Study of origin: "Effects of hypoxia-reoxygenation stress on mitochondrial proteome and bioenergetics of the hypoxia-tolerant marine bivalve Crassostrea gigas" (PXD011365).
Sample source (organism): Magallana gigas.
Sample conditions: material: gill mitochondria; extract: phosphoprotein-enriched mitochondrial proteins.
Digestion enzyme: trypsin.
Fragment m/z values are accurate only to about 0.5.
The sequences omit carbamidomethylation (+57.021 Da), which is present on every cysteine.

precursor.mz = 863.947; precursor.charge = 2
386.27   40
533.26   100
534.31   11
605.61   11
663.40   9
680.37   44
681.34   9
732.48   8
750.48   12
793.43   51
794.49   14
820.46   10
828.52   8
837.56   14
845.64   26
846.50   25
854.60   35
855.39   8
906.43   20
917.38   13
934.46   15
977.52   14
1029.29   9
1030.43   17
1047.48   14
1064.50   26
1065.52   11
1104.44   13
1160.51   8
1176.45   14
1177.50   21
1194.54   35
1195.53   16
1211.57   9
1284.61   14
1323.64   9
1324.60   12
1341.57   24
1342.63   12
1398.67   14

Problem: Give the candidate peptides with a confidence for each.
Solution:
* NLTNGYSAILFFPNR 99%

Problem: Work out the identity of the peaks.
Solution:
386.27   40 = y3
533.26   100 = y4
534.31   11 = y4 13C
605.61   11 = unknown
663.40   9 = b6
680.37   44 = y5
681.34   9 = y5 13C
732.48   8 = b7-H2O
750.48   12 = y13^2+ or b7
793.43   51 = y6
794.49   14 = y6 13C
820.46   10 = unknown
828.52   8 = unknown
837.56   14 = unknown
845.64   26 = unknown
846.50   25 = unknown
854.60   35 = precursor-H2O^2+
855.39   8 = unknown
906.43   20 = y7
917.38   13 = b9-NH3
934.46   15 = b9
977.52   14 = y8
1029.29   9 = unknown
1030.43   17 = b10-NH3
1047.48   14 = b10
1064.50   26 = y9
1065.52   11 = y9 13C
1104.44   13 = unknown
1160.51   8 = unknown
1176.45   14 = unknown
1177.50   21 = b11-NH3
1194.54   35 = b11
1195.53   16 = b11 13C
1211.57   9 = unknown
1284.61   14 = y11
1323.64   9 = b12-H2O
1324.60   12 = b12-NH3
1341.57   24 = b12
1342.63   12 = b12 13C
1398.67   14 = y12

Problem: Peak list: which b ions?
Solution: b6, b9, b10, b11 and b12.

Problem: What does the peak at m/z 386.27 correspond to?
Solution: The peak at m/z 386.27 is assigned to y3, which represents the last 3 residues (PNR), charge 1+.

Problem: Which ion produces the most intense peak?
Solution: m/z 533.26 is labelled y4, which refers to the last 4 residues (FPNR), charge 1+.